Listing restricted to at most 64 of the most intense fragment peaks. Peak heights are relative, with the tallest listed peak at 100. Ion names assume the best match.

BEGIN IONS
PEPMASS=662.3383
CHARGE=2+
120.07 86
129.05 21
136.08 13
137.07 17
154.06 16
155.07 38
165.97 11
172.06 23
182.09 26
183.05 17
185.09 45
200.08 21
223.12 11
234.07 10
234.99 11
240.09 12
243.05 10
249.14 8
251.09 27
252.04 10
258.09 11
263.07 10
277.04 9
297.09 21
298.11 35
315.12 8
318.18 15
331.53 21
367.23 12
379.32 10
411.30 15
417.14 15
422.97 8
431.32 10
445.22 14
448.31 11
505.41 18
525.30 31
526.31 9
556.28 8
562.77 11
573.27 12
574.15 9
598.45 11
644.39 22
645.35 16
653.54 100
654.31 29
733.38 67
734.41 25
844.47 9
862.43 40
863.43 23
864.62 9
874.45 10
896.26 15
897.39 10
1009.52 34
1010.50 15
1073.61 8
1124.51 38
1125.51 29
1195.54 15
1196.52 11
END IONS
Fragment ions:
- 120.07: imm. F
- 172.06: a2
- 182.09: b2-H2O
- 185.09: y1
- 200.08: b2
- 297.09: b3-H2O
- 298.11: y2 or b3-NH3
- 315.12: b3
- 367.23: y6++
- 411.30: y3
- 445.22: b4-NH3
- 505.41: y8++
- 525.30: y4
- 526.31: y4 iso1
- 562.77: y9++
- 573.27: b5-H2O
- 598.45: y10++
- 653.54: p-H2O++
- 733.38: y6
- 734.41: y6 iso1
- 844.47: y7-H2O
- 862.43: y7
- 863.43: y7 iso1
- 896.26: b8-NH3
- 897.39: b8-NH3 iso1
- 1009.52: y8
- 1010.50: y8 iso1
- 1124.51: y9
- 1125.51: y9 iso1
- 1195.54: y10
- 1196.52: y10 iso1
Matches:
* QADFEAHNILR(+10.01) [0.99]
Formula: C51[13C]6H88N14[15N]4O18
Monoisotopic mass: 1322.6607 Da
Error: +1.0 ppm
Explained intensity: 64%
Backbone bonds with an ion: 8 of 10
Protein match: GMP synthase [glutamine-hydrolyzing] (GMPS, P49915)
Residues: 590-600
Observed mass: 1322.662 Da
Order not fixed by the main ion series: A6-H7

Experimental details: The origin of the sample is Homo sapiens. Recorded on Orbitrap Fusion. Fragment masses are of low resolution, good to about 0.5 m/z.